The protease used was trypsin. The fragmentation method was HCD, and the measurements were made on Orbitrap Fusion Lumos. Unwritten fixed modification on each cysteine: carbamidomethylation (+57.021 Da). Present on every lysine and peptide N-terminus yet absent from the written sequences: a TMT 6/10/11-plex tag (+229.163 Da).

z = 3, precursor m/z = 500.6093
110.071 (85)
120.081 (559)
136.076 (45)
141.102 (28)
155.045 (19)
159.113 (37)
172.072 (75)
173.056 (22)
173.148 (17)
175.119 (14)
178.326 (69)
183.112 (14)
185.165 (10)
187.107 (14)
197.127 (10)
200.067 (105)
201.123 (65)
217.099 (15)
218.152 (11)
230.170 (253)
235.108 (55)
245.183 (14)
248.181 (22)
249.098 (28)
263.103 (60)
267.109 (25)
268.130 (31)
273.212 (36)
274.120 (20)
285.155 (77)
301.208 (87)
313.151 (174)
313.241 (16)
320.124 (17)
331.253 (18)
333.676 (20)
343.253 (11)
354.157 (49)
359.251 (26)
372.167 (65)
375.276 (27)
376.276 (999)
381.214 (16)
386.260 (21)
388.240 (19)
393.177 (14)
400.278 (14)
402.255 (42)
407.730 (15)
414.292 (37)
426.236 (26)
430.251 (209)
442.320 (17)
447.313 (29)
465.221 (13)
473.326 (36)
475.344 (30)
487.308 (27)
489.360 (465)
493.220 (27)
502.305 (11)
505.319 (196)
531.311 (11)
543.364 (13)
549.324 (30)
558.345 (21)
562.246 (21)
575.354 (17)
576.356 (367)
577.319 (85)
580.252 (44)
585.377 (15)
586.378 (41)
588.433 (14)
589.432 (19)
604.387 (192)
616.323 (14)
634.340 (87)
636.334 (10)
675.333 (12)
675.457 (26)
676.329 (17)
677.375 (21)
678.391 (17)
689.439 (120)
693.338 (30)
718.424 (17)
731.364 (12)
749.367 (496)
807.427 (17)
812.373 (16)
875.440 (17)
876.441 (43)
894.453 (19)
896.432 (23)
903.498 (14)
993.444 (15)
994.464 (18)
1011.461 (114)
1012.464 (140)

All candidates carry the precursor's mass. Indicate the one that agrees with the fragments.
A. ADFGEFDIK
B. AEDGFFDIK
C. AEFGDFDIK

The answer is C. b and y ions matched in the spectrum: 8 for A, 9 for B and 11 for C.

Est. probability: 0.99
Labelled peaks: [(376.276, "y1"), (120.081, "immonium F"), (749.367, "b5"), (489.360, "y2"), (230.170, "tag ion"), (430.251, "b2"), (604.387, "y3"), (1012.464, "b7 M+1"), (1011.461, "b7"), (301.208, "b1"), (634.340, "b4"), (577.319, "b3"), (263.103, "int DF"), (235.108, "int DF-28"), (402.255, "a2"), (586.378, "y3-18"), (273.212, "a1"), (549.324, "a3"), (359.251, "y1-17"), (896.432, "b6"), (173.056, "int GD"), (320.124, "int FGD"), (993.444, "b7-18"), (245.183, "y2^2")]